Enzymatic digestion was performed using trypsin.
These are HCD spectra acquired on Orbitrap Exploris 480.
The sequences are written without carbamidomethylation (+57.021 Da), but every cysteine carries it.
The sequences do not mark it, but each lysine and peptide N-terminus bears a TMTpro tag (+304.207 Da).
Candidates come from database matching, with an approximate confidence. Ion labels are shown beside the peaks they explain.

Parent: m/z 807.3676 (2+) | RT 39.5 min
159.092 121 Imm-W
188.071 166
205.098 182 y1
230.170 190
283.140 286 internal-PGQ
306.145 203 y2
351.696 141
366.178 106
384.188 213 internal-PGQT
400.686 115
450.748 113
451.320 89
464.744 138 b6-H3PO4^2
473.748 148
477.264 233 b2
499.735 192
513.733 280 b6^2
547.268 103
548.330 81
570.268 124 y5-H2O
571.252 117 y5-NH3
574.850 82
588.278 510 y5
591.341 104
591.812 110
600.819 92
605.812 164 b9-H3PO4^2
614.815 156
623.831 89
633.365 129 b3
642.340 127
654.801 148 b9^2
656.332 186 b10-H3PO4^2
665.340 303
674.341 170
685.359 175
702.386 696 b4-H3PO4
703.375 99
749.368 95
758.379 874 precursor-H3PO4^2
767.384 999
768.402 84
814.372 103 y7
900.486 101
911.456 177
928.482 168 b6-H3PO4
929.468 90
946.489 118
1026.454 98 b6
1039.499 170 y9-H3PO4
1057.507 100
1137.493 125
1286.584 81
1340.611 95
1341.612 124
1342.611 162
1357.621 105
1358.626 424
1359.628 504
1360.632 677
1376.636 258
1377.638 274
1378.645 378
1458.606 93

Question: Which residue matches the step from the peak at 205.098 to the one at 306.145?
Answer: Gap of 101.047 observed, consistent with residue mass 101.048 for threonine (T).

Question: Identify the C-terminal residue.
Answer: W, tryptophan.

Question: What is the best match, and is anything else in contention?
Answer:
1) GDRS[Phospho]PEPGQTW (99%)